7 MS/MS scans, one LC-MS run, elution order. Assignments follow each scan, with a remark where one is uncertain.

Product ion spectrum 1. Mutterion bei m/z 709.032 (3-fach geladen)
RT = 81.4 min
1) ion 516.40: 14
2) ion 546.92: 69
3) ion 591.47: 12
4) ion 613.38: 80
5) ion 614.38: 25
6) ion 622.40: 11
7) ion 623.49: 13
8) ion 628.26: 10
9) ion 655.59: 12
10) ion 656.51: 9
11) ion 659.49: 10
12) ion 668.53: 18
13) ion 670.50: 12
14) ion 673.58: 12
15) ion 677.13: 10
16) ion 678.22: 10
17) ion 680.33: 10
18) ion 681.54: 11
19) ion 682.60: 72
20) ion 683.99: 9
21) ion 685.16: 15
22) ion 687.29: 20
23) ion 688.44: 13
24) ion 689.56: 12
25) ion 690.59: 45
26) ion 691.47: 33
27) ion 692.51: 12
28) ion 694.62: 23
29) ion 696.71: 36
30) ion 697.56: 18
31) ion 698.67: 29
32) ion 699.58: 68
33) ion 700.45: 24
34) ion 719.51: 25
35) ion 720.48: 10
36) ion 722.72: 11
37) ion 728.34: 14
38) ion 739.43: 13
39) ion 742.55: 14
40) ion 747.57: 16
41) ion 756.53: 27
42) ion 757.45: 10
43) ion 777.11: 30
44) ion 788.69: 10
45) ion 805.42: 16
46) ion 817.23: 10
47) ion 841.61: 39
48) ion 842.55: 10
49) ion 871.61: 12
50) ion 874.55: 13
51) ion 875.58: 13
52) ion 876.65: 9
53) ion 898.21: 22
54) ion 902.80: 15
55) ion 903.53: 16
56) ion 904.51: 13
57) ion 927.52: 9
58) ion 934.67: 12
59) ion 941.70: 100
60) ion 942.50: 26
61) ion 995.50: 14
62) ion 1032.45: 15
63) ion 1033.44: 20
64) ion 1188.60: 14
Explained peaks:
m/z 516.40: y4+
m/z 591.47: y10++
m/z 613.38: y5+
m/z 614.38: y5+ 13C
m/z 655.59: y11++
m/z 687.29: b6+
m/z 719.51: y12++
m/z 756.53: b13++
m/z 777.11: y13++
m/z 841.61: y7+ or y14++
m/z 898.21: y15++
m/z 941.70: y16++
Candidate: LESLEDQKPENEVPVEIR at M+1
Match probability: 0.98
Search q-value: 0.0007
Protein match: Uncharacterized protein (A0A8W8KUJ4)
Organism: Magallana gigas
Neutral mass: 2124.074 Da (M+1 peak)
Stretches of unproven order: L1-E2, L4-E5, P9-V13, V15-R18

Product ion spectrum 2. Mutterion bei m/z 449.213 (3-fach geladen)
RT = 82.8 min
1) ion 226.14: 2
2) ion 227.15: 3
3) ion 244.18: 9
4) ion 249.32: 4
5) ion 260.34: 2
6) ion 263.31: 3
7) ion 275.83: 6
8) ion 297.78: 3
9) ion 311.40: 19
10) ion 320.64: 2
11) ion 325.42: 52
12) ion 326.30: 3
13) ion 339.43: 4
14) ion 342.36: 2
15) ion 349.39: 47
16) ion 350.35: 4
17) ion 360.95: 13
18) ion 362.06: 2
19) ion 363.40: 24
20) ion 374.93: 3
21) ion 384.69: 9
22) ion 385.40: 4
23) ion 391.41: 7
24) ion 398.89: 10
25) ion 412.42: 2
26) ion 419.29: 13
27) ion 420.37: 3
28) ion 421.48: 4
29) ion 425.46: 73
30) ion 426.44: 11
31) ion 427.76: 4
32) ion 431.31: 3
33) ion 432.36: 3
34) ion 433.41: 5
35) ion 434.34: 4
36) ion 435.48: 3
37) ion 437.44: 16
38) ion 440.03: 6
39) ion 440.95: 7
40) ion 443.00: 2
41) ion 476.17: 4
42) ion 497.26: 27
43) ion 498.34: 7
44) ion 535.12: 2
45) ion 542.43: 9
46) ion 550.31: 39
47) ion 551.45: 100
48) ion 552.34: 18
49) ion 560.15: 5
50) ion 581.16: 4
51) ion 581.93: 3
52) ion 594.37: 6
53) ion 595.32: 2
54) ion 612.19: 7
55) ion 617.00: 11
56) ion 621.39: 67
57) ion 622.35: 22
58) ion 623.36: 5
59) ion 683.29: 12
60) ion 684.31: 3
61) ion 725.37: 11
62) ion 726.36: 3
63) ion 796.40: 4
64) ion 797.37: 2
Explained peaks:
m/z 227.15: b2-H2O+
m/z 311.40: y5++
m/z 363.40: b6++
m/z 398.89: b7++
m/z 419.29: y3+
m/z 420.37: y3+ 13C
m/z 425.46: y7++
m/z 497.26: b4+
m/z 498.34: b4+ 13C
m/z 542.43: b9++ or y9-H2O++
m/z 550.31: y4+
m/z 551.45: y9++
m/z 594.37: b5+
m/z 595.32: b5+ 13C
m/z 617.00: y10++
m/z 621.39: y5+
m/z 622.35: y5+ 13C
m/z 725.37: b6+
m/z 726.36: b6+ 13C
m/z 796.40: b7+
m/z 797.37: b7+ 13C
Candidate: IMHDPMAMRPF
Match probability: 0.99
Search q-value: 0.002
Neutral mass: 1344.617 Da
Stretches of unproven order: H3-D4, R9-F11

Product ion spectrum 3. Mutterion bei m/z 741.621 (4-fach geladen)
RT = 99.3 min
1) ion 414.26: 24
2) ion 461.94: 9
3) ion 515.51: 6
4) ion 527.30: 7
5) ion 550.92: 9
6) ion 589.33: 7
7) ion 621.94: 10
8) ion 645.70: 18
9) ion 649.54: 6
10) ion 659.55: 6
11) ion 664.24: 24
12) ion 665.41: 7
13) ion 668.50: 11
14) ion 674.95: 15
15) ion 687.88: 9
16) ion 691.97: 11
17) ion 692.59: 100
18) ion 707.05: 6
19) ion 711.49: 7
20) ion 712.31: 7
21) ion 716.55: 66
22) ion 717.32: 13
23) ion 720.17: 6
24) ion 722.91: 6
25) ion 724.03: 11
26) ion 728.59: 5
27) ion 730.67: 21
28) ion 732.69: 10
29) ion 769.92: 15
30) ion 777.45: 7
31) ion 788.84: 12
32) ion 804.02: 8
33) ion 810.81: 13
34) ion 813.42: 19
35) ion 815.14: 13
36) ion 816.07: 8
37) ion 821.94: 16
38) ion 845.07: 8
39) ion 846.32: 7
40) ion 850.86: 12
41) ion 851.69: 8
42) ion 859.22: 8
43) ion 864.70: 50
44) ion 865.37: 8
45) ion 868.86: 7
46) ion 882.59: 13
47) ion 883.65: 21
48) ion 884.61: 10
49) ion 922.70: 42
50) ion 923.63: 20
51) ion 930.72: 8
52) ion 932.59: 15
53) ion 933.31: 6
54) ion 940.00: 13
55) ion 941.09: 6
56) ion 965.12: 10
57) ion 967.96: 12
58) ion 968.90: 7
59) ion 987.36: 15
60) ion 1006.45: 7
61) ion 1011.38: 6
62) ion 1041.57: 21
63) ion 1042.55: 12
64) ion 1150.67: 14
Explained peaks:
m/z 414.26: y4+
m/z 461.94: b10++
m/z 515.51: y9++
m/z 527.30: y5+
m/z 550.92: y10++
m/z 664.24: y6+ or y12++
m/z 668.50: b13++
m/z 769.92: y21+++
m/z 815.14: y15++
m/z 821.94: y23+++
m/z 864.70: y25+++
m/z 882.59: y8+
m/z 883.65: y16++
m/z 922.70: y26+++
m/z 932.59: b18++
m/z 940.00: b27+++
m/z 965.12: y17++
m/z 967.96: b19++
m/z 1041.57: b20++
m/z 1150.67: b22++
Candidate: TPC[+71.0371]GAVGHGALYHSQSPEAFFAHIPGIK
Match probability: 0.60
Neutral mass: 2962.455 Da

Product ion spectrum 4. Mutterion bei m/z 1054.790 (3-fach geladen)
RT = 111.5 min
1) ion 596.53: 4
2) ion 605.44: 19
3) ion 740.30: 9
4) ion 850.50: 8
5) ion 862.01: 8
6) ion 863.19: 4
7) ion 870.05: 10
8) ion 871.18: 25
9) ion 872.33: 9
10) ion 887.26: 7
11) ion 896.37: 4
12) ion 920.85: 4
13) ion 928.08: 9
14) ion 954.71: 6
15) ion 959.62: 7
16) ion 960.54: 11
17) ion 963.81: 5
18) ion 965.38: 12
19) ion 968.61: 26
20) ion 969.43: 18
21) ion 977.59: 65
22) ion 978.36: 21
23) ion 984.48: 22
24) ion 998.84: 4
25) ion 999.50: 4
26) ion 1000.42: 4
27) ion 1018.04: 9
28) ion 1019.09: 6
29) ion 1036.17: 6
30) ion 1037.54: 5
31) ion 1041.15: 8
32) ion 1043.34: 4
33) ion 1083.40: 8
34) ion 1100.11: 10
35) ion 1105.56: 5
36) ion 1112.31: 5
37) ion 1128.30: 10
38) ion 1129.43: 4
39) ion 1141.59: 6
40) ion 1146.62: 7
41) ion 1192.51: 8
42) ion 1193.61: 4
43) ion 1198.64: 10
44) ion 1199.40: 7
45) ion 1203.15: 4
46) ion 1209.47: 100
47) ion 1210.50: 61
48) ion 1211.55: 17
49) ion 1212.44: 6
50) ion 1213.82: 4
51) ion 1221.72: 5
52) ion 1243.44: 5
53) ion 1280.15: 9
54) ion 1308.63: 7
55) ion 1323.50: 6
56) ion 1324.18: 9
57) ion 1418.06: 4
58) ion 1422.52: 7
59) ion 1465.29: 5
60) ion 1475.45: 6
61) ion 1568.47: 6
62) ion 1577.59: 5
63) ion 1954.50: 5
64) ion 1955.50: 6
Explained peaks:
m/z 605.44: y10++
m/z 740.30: y6+
m/z 871.18: y7+ or b14++
m/z 928.08: b15++
m/z 960.54: y16++
m/z 965.38: b8+
m/z 968.61: b16-H2O++
m/z 977.59: b16++
m/z 999.50: y8+
m/z 1018.04: y17++
m/z 1112.31: y9+
m/z 1128.30: b9+
m/z 1129.43: b9+ 13C
m/z 1146.62: b19++
m/z 1192.51: y10-NH3+
m/z 1193.61: y10-NH3+ 13C
m/z 1203.15: b20-H2O++
m/z 1209.47: y10+
m/z 1210.50: y10+ 13C
m/z 1213.82: y20++
m/z 1243.44: b10+
m/z 1308.63: y11+
m/z 1422.52: y12+
m/z 1465.29: b24++
m/z 1577.59: b13+
Candidate: YSQKDDLDYN[+0.9840]GYNYNVPLQMYDNNSK
Match probability: 0.95
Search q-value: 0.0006
Neutral mass: 3161.348 Da
Stretches of unproven order: Y1-D6, L7-D8, G11-N13, Y21-N24, S25-K26

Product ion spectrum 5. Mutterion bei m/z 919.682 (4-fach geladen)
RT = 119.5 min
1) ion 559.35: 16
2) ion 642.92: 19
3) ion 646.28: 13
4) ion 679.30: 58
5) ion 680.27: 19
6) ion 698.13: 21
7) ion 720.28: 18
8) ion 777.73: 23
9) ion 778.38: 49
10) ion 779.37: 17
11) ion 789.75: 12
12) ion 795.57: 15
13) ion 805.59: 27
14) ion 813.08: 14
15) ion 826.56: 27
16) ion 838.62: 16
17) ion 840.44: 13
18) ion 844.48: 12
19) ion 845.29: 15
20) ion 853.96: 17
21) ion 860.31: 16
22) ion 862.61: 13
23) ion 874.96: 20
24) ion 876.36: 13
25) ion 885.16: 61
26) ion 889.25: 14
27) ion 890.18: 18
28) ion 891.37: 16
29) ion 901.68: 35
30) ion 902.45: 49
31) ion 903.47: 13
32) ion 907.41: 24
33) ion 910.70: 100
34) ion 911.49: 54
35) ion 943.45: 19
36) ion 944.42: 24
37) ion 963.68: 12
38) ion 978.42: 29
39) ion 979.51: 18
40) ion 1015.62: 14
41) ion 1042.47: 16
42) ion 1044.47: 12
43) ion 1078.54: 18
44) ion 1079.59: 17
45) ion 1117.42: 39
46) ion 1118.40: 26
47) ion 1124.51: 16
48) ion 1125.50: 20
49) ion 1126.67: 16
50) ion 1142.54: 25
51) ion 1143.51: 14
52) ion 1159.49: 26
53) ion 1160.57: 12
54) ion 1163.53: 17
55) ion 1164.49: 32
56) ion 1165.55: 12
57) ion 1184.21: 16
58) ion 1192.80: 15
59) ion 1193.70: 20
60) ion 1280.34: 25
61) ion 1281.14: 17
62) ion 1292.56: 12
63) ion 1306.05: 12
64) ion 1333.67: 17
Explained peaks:
m/z 840.44: b8+
m/z 845.29: y6-NH3+
m/z 1044.47: y17++
m/z 1078.54: b20++
m/z 1117.42: y9+
m/z 1118.40: y9+ 13C
m/z 1142.54: b21++
m/z 1280.34: b23++
m/z 1333.67: y22++
Candidate: RPFGVGLLVAGYDDQGPHIYQTC[+71.0371]PSANYYDC[+57.0215]K
Match probability: 0.40
Neutral mass: 3674.699 Da

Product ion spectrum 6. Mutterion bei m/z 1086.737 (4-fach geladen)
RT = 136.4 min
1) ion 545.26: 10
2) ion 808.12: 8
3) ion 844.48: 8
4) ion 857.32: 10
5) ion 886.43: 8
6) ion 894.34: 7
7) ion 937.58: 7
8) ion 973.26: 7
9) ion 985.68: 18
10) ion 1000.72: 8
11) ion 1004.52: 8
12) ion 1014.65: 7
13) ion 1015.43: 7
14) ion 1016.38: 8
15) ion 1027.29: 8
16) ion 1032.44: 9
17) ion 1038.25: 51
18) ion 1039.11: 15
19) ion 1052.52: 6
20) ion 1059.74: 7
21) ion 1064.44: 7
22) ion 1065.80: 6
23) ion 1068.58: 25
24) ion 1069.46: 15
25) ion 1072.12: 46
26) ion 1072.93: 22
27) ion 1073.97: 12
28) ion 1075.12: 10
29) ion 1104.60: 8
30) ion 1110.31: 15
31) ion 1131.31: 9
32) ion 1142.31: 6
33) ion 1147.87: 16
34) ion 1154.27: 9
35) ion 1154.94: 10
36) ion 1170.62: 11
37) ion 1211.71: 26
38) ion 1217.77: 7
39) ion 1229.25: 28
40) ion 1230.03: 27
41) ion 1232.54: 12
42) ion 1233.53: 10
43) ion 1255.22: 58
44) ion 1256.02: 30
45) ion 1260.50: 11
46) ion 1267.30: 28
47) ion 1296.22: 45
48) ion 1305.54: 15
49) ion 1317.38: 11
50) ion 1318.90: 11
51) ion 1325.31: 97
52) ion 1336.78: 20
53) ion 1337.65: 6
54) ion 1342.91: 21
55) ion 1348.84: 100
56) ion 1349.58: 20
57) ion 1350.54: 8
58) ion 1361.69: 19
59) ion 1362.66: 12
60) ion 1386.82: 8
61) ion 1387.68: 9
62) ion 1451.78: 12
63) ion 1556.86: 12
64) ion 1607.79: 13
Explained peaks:
m/z 808.12: y21+++
m/z 886.43: b8-NH3+ or y16++
m/z 985.68: y18++
m/z 1016.38: b9+
m/z 1038.25: y27+++
m/z 1072.12: y28+++
m/z 1110.31: y29+++
m/z 1131.31: b10+
m/z 1154.27: y20++
m/z 1211.71: y21++
m/z 1232.54: b11+
m/z 1233.53: b11+ 13C
m/z 1255.22: y22++
m/z 1267.30: y33+++
m/z 1296.22: y34+++
m/z 1325.31: y35+++
m/z 1336.78: y23++ or b23++
m/z 1348.84: y36+++
m/z 1451.78: y25++
m/z 1556.86: y27++
Candidate: NWASSLDELDTPIETYSDYC[+71.0371]PTVAAGTDKHEYTSYSSR
Match probability: 0.70
Neutral mass: 4342.919 Da

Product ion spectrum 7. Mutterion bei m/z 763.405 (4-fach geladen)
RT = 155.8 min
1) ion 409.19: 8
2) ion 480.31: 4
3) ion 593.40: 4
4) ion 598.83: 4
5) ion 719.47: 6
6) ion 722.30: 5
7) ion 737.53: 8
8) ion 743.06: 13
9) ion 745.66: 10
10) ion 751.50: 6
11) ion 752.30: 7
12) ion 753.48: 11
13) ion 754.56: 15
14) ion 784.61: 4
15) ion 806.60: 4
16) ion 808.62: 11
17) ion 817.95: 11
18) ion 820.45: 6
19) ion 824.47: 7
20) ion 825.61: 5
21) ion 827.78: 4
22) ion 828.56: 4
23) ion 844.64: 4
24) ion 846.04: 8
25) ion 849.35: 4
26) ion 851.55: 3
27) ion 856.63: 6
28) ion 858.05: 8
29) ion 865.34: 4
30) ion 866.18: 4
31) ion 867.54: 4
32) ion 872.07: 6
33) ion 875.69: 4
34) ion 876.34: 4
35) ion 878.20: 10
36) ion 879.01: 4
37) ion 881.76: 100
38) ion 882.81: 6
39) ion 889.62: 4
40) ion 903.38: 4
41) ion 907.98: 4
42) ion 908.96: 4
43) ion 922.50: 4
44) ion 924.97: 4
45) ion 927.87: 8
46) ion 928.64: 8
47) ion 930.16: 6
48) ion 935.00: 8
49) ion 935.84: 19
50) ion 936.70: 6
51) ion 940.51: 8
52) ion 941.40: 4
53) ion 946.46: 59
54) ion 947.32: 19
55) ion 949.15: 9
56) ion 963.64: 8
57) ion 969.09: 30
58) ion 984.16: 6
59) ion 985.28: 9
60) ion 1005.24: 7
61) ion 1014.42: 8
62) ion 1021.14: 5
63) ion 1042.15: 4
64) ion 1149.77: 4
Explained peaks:
m/z 409.19: y3+
m/z 480.31: y4+
m/z 593.40: y5+
m/z 743.06: b21+++
m/z 752.30: b7-NH3+
m/z 753.48: y6+ or b14++
m/z 824.47: y7+
m/z 881.76: b25+++
m/z 927.87: y17++
m/z 935.00: b17++
m/z 963.64: b18++
m/z 969.09: b27+++
m/z 985.28: y18++
m/z 1021.14: b19++
Candidate: N[+0.9840]NKPVNTSILNPLVHLLGDDAAC[+57.0215]IAYVK
Match probability: 0.30
Alternatives: NN[+0.9840]KPVNTSILNPLVHLLGDDAAC[+57.0215]IAYVK, 0.30; NNKPVN[+0.9840]TSILNPLVHLLGDDAAC[+57.0215]IAYVK, 0.20; NNKPVNTSILN[+0.9840]PLVHLLGDDAAC[+57.0215]IAYVK, 0.15
Neutral mass: 3049.591 Da

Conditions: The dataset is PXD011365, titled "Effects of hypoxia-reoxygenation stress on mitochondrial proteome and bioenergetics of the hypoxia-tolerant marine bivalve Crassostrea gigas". In terms of species, the sample is from Magallana gigas. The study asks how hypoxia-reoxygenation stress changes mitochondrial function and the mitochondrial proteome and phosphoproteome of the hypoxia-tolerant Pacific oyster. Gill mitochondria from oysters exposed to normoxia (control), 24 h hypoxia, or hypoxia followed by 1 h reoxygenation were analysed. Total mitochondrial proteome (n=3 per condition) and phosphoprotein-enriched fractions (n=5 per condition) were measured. Sample conditions: material: gill mitochondria; extract: phosphoprotein-enriched mitochondrial proteins. Protease: trypsin. Fragmentation | CID. Fragment m/z values are accurate only to about 0.5.